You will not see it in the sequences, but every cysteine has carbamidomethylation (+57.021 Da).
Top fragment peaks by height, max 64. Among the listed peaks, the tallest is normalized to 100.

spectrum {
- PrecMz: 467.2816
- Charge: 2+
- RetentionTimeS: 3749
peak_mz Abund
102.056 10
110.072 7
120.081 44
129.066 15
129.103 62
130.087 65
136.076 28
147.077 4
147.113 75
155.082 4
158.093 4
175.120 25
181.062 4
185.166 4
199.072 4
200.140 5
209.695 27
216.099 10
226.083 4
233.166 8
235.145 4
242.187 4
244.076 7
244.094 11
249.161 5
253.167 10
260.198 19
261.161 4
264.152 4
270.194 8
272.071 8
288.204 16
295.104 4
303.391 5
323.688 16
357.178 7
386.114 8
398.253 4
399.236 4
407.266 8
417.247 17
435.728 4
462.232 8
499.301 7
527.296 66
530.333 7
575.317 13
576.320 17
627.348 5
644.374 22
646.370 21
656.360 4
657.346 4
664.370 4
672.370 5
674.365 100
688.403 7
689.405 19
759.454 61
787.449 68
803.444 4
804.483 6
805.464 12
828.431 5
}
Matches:
1. LRQEFLK (0.75)
2. LRQEFIK (0.20)
Precursor neutral mass: 932.549 Da
Interpreted peaks for the first candidate: 102.056 (E immonium), 120.081 (F immonium), 129.103 (y1-H2O), 130.087 (y1-NH3), 147.113 (y1), 233.166 (internal FL-CO), 242.187 (y2-H2O), 253.167 (b2-NH3), 260.198 (y2), 261.161 (internal FL), 264.152 (b4²⁺), 270.194 (b2), 398.253 (b3), 407.266 (y3), 499.301 (a4), 527.296 (b4), 646.370 (a5), 656.360 (b5-H2O), 664.370 (y5), 674.365 (b5), 759.454 (a6), 787.449 (b6), 803.444 (y6-NH3)

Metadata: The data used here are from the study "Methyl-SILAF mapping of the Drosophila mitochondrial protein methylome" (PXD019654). The sample comes from Drosophila melanogaster. Digest: trypsin. Fragmentation technique: HCD.